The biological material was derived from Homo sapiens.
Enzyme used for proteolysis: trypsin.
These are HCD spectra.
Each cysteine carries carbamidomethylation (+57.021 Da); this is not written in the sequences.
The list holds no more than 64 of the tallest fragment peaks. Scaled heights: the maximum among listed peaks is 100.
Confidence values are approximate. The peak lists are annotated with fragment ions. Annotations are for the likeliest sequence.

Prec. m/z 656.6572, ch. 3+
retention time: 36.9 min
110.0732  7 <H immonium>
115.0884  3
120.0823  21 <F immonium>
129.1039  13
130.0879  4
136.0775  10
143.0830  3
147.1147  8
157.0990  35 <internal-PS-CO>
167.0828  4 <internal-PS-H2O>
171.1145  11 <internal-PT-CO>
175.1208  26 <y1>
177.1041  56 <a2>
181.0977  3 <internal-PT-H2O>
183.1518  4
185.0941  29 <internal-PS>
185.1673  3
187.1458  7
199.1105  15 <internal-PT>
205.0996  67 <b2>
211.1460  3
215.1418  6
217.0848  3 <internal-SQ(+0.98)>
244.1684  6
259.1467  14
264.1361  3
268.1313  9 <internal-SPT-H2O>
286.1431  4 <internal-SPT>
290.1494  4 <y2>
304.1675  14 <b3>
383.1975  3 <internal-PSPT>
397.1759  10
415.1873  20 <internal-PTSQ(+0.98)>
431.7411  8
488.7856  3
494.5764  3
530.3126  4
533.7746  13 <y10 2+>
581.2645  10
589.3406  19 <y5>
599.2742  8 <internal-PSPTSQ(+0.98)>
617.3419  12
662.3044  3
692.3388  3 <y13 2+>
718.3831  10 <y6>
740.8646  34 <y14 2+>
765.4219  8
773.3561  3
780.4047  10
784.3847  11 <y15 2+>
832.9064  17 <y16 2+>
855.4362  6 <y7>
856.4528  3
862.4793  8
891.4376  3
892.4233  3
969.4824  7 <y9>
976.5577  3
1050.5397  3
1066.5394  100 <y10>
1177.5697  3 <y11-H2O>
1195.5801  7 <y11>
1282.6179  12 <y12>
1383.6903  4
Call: GFVPSPTSQ(+0.98)PGGHESLVDR
Match probability: 0.99
Mods: deamidation on Q9
Matched intensity: 75%
Backbone bonds with an ion: 14 of 18
Source protein: Valine--tRNA ligase (VARS1, P26640)
Residues: 967-985
Protein's organism: Homo sapiens
Measured neutral mass: 1966.950 Da
Residues whose order the peaks leave open: G1-F2, S15-V17